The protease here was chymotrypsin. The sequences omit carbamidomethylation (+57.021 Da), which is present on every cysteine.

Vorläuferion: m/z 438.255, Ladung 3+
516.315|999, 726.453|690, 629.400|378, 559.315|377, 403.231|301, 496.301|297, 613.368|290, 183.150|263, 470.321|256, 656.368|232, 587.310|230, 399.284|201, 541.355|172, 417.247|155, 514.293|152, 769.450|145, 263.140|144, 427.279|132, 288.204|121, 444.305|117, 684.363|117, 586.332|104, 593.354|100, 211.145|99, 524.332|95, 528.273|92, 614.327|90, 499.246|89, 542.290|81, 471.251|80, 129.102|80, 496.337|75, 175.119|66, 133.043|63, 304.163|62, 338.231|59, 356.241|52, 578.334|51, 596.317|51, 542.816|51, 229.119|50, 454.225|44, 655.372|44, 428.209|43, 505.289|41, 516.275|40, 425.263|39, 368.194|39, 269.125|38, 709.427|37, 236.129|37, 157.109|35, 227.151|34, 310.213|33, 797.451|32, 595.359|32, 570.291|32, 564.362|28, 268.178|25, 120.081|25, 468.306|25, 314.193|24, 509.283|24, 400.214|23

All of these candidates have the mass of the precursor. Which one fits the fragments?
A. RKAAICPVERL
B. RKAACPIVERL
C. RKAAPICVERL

B, that is, RKAACPIVERL.

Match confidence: confident
Fragment annotation: 133.043 Imm-C(cam) | 268.178 b2-NH3 | 288.204 y2 | 310.213 int. PIV | 338.231 b3-H2O | 356.241 b3 | 399.284 a4 | 417.247 y3 | 427.279 b4 | 516.315 y4 | 559.315 a5 | 587.310 b5 | 595.359 int. PIVER | 629.400 y5 | 656.368 a6 | 684.363 b6 | 709.427 y6-NH3 | 726.453 y6 | 769.450 a7 | 797.451 b7